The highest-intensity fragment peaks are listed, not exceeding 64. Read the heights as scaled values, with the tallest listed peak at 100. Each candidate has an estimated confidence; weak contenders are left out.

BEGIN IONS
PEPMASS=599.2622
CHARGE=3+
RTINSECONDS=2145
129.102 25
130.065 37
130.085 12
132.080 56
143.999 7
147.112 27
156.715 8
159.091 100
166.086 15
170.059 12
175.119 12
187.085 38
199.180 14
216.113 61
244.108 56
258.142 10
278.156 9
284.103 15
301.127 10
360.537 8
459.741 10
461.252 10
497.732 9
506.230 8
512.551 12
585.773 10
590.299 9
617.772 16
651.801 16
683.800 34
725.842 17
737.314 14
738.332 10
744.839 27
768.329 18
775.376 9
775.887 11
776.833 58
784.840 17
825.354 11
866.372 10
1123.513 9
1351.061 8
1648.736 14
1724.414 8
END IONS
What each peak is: y1-H2O = 129.102, y1-NH3 = 130.085, y1 = 147.112, imm(W) = 159.091, a2 = 216.113, b2 = 244.108, y2-NH3 = 258.142, internal-WN = 301.127, y3 = 461.252, y7^2+ = 497.732, y4 = 590.299, y9-H2O^2+ = 617.772, y10-CH4SO^2+ = 651.801, y10^2+ = 683.800, y5 = 737.314, y11-CH4SO^2+ = 744.839, y11-NH3^2+ = 768.329, y11^2+ = 776.833, b12^2+ = 825.354, y6 = 866.372, y8 = 1123.513
Best hit: GWWNEEKEM[Oxidation]EWQK
Assignment confidence: high
Competing matches: n/a
PTMs: oxidation on M9
Molecular formula: C81H110N20O25S
Explained intensity: 60%
Bonds covered: 9 of 12
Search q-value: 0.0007
Protein: 2-oxoisovalerate dehydrogenase subunit alpha, mitochondrial (bckd-1A, O45924)
Species: Caenorhabditis elegans
Neutral mass: 1794.765 Da

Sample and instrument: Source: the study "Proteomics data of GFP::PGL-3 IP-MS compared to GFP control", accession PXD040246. Sample species: Caenorhabditis elegans. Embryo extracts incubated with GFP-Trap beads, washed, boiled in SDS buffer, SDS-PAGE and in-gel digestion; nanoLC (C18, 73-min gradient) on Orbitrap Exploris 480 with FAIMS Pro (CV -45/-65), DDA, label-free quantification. Sample conditions: material: embryos; treatment: heat stress (26 °C); extract: GFP-Trap immunoprecipitation. The protease used was trypsin. MS/MS on Orbitrap Exploris 480, fragmentation by HCD.